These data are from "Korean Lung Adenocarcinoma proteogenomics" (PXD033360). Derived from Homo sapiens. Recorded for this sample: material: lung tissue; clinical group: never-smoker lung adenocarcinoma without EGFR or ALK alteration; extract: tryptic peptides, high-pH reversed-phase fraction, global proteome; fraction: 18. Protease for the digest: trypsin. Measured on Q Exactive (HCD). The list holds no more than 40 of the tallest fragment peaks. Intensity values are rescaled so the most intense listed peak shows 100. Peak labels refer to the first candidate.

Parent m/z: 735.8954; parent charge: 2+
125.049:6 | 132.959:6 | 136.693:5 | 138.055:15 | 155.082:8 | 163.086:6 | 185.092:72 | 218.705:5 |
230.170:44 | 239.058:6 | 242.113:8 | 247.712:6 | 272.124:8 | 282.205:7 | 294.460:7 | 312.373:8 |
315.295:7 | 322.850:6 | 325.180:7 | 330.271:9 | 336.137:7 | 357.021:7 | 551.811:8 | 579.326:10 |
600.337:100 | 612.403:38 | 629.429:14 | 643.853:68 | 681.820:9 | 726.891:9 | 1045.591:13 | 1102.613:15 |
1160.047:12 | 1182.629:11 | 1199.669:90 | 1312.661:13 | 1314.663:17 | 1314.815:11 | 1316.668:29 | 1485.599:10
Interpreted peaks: y3+ = 629.43; y8+ = 1045.59; y9+ = 1102.61; y9++ = 551.81; y10+ = 1199.67; y10++ = 600.34; y11++ = 643.85; b2+ = 185.09; b3+ = 272.12; y3-NH3+ = 612.40; precursor-H2O++ = 726.89; internal PG = 155.08; internal SPG = 242.11; whole tag = 230.17
Possible identities: {"(ac)-AASPGSGSANPRK(tmt)": "probable, 90%"}
Chemical formula: C58[13C]4H104N19[15N]O21
Mass error: -1.8 ppm
Explained intensity: 67%
Protein match: CREB-regulated transcription coactivator 3 (CRTC3, Q6UUV7)
Protein positions: 2-14
Protein's organism: Homo sapiens
Measured neutral mass: 1469.776 Da